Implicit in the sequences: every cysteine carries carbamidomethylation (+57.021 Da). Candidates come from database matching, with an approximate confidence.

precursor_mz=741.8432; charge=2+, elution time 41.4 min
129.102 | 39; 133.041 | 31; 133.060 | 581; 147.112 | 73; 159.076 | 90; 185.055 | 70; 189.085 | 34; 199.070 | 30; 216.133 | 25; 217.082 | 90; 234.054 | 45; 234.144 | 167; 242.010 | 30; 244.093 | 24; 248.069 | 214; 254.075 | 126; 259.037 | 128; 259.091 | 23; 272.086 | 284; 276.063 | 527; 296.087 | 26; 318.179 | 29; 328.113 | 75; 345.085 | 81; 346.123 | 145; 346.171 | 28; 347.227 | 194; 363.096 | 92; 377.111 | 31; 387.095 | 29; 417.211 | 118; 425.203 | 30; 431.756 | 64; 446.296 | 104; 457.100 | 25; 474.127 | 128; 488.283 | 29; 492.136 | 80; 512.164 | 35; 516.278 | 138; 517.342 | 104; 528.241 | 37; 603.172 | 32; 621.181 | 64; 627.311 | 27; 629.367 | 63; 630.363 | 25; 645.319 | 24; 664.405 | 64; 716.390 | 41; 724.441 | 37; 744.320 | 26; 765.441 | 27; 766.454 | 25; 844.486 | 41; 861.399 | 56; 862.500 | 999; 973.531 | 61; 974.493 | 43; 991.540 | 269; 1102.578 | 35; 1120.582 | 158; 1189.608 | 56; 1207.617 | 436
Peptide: DCSEEPTFAVLSK
Match confidence: confident
PTMs: only the fixed ones
Formula: C63H99N15O24S
Calculated monoisotopic mass: 1481.6708 Da
Bond coverage: 10 of 12
Annotation: y1-H2O = 129.102 | imm C(cam) = 133.041 | y1 = 147.112 | internal SE-CO = 189.085 | internal SE-H2O = 199.070 | y2-H2O = 216.133 | internal SE = 217.082 | y2 = 234.144 | a2 = 248.069 | internal EE = 259.091 | b2 = 276.063 | internal FAV = 318.179 | internal SEE-H2O = 328.113 | b3-H2O = 345.085 | internal SEE = 346.123 | y3 = 347.227 | b3 = 363.096 | internal CSE = 377.111 | internal PTFA = 417.211 | y8++ = 431.756 | y4 = 446.296 | b4-H2O = 474.127 | b4 = 492.136 | internal PTFAV = 516.278 | b5-H2O = 603.172 | b5 = 621.181 | internal PTFAVL = 629.367 | y6 = 664.405 | y7 = 765.441 | y8-H2O = 844.486 | y8 = 862.500 | y9-H2O = 973.531 | y9 = 991.540 | y10-H2O = 1102.578 | y10 = 1120.582 | y11-H2O = 1189.608 | y11 = 1207.617

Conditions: Organism(s): Caenorhabditis elegans. Experimental condition: material: embryos; treatment: heat stress (26 °C); extract: GFP-Trap immunoprecipitation. The digesting enzyme was trypsin. Data were collected with HCD fragmentation on Orbitrap Exploris 480.